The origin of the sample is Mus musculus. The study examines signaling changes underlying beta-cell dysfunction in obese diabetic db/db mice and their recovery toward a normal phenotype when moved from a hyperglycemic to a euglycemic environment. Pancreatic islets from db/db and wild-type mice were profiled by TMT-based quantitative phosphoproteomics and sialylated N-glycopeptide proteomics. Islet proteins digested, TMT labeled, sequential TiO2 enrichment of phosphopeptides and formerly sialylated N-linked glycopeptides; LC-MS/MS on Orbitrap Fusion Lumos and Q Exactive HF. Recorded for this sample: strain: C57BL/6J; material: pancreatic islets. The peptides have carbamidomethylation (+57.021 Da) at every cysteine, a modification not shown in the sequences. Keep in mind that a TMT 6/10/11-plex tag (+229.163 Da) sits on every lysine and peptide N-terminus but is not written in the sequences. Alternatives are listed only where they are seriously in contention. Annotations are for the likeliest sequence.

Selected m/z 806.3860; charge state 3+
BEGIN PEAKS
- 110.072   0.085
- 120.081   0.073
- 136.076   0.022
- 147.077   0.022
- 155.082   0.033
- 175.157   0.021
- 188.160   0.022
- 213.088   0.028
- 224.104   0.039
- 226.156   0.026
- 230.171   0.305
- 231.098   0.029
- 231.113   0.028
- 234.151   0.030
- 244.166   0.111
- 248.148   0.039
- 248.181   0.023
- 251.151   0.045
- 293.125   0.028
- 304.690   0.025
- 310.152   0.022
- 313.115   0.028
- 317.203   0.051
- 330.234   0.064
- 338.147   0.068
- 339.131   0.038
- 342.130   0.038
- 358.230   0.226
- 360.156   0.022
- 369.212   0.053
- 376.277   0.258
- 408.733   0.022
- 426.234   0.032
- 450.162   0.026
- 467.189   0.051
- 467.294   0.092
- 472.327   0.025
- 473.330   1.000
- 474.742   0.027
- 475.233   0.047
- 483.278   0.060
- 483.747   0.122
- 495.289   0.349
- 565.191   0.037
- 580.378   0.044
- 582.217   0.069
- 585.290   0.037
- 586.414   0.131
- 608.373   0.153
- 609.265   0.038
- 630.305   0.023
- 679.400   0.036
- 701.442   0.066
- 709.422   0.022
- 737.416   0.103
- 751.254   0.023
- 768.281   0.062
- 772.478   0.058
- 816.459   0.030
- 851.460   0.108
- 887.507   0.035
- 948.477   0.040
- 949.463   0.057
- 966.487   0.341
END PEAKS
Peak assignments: y1 +K at 376.277, y2 +P at 473.330, y3 +I at 586.414, y4 +D at 701.442, y5 +A at 772.478, y6 +D at 887.507, b1 +Q at 358.230, b2 +H at 495.289, b2^2 at 248.148, b3 +L at 608.373, b3^2 at 304.690, b4 +E at 737.416, b4^2 at 369.212, b5 +N at 851.460, b5^2 at 426.234, b6 +D at 966.487, b6^2 at 483.747, b6-H2O at 948.477, b6-NH3 at 949.463, b6-H2O^2 at 474.742, b6-NH3^2 at 475.233, a1 at 330.234, a2 at 467.294, a3 at 580.378, a4 at 709.422, int(PG) at 155.082, int(DP) at 213.088, int(HL) at 251.151, H immonium at 110.072, cleaved tag at 230.171
Interpretation: QHLENDPGS(ph)NEDADIPK (prob. 99%)
Chemical formula: C93[13C]8H160N25[15N]2O39P
Precursor mass error: +2.0 ppm
Intensity explained: 76%
Bonds covered: 12 of 16
From protein: Thioredoxin-like protein 1 (Txnl1, Q8CDN6)
Taxon: Mus musculus